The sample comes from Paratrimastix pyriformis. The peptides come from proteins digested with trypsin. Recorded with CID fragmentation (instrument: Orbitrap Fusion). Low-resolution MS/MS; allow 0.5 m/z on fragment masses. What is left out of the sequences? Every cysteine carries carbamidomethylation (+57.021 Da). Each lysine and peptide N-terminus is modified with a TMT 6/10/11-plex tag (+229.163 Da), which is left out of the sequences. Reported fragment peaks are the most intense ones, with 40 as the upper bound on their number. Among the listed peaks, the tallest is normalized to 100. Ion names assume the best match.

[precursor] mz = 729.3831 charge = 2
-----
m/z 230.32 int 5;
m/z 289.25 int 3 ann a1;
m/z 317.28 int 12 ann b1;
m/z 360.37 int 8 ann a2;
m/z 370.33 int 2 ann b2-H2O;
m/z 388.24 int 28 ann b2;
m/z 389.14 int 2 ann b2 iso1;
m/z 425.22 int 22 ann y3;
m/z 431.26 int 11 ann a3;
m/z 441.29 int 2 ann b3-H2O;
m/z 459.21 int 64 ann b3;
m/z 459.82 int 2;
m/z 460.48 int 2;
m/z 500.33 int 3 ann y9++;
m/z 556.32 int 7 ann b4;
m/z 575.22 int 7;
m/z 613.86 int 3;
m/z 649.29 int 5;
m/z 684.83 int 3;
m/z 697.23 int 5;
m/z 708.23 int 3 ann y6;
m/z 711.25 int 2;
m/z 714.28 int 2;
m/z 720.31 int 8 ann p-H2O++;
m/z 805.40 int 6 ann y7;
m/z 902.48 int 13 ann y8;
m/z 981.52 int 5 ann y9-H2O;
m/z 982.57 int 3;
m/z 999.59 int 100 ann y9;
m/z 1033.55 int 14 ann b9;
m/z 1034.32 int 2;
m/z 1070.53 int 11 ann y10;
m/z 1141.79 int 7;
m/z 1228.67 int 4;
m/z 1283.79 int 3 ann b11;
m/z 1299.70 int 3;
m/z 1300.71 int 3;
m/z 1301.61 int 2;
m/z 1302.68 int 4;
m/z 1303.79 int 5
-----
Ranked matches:
* SAAPPPPADSYR (99%)
PTMs: only the fixed ones; Share of listed intensity explained: 82%; Cleavages seen: 8 of 11; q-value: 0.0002; Taxon: Paratrimastix pyriformis; Neutral mass: 1456.752 Da